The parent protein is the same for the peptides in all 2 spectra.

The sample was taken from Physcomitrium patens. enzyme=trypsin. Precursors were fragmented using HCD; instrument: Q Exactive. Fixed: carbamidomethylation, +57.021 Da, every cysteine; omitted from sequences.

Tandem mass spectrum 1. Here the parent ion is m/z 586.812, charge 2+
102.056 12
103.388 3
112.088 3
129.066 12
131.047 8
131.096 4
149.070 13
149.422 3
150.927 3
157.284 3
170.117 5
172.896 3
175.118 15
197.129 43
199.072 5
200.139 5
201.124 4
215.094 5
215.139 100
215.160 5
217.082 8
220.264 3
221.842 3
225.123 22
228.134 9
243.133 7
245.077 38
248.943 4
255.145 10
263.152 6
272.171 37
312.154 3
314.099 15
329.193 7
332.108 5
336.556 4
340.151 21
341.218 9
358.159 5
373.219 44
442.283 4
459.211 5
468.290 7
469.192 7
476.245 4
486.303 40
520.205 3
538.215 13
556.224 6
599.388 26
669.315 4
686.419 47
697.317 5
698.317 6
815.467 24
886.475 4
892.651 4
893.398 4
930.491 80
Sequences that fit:
1. EIDESLLTPR (prob. 99%)
Ions assigned: 102.056 = a1 | 112.088 = imm. R-NH3 | 175.118 = y1 | 199.072 = int. ES-H2O | 201.124 = int. SL | 215.139 = a2 | 217.082 = int. ES | 225.123 = b2-H2O | 243.133 = b2 | 245.077 = int. DE | 255.145 = y2-NH3 | 272.171 = y2 | 314.099 = int. DES-H2O | 332.108 = int. DES | 340.151 = b3-H2O | 358.159 = b3 | 373.219 = y3 | 468.290 = y4-H2O | 469.192 = b4-H2O | 486.303 = y4 | 556.224 = b5-H2O | 599.388 = y5 | 669.315 = b6-H2O | 686.419 = y6 | 815.467 = y7 | 930.491 = y8

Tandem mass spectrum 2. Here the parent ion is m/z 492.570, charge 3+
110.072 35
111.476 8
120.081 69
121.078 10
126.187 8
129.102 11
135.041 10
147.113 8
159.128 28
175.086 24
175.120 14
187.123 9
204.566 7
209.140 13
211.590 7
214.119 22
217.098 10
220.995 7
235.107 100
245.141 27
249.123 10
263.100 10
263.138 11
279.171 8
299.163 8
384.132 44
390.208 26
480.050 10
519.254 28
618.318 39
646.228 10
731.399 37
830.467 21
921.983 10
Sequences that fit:
1. DFDMHVIVETNR (prob. 99%)
Ions assigned: 110.072 = imm. H | 120.081 = imm. F | 175.120 = y1 | 235.107 = a2 | 263.100 = b2 | 384.132 = int. DMH | 390.208 = y3 | 519.254 = y4 | 618.318 = y5 | 646.228 = b5 | 731.399 = y6 | 830.467 = y7

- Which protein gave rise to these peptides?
  magnesium-protoporphyrin IX monomethyl ester (oxidative) cyclase (LOC112288601, A0A2K1JTW3).

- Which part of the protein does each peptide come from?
  EIDESLLTPR (74-83), DFDMHVIVETNR (328-339).

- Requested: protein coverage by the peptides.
  5% of the sequence (22 out of 423 residues).